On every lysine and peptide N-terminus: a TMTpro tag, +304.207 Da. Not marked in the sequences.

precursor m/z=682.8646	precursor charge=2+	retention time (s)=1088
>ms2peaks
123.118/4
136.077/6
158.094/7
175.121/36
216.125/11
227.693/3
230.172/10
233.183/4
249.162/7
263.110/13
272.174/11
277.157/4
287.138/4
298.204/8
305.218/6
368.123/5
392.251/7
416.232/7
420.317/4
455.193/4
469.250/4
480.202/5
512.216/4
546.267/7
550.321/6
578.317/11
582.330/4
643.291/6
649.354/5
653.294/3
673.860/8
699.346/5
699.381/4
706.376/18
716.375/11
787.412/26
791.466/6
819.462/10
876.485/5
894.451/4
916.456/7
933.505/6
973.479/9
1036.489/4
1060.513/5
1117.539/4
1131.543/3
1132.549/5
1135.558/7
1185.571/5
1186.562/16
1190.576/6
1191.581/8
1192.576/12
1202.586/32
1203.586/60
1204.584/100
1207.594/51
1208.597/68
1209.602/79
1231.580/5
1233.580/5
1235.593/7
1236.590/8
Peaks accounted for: 158.09 (y1-NH3), 175.12 (y1), 287.14 (y2-NH3), 305.22 (cleaved tag), 392.25 (b1), 546.27 (y5), 550.32 (a3), 578.32 (b3), 649.35 (b4), 673.86 (parent-H2O^2), 699.35 (y7-NH3), 706.38 (b5), 716.38 (y7), 787.41 (y8), 791.47 (a6), 819.46 (b6), 876.49 (b7), 916.46 (y9), 933.51 (b8), 973.48 (y10)
Candidate: SGEAGLGGQER, very strong
Modified residues: only the fixed ones; Chemical formula: C49[13C]7H94N16[15N]2O21; Theoretical neutral mass: 1363.7016 Da; Share of listed intensity explained: 24%; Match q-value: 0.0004; Precursor neutral mass: 1363.715 Da; Residues the ladder does not order: Q9-E10

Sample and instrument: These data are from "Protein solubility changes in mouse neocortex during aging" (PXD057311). The sample was taken from Mus musculus. Sample details: run type: fraction series; material: neocortex; fraction: basic pH fraction 30. Protein cleavage by trypsin. Instrument: Orbitrap Exploris 480 (fragmentation by HCD).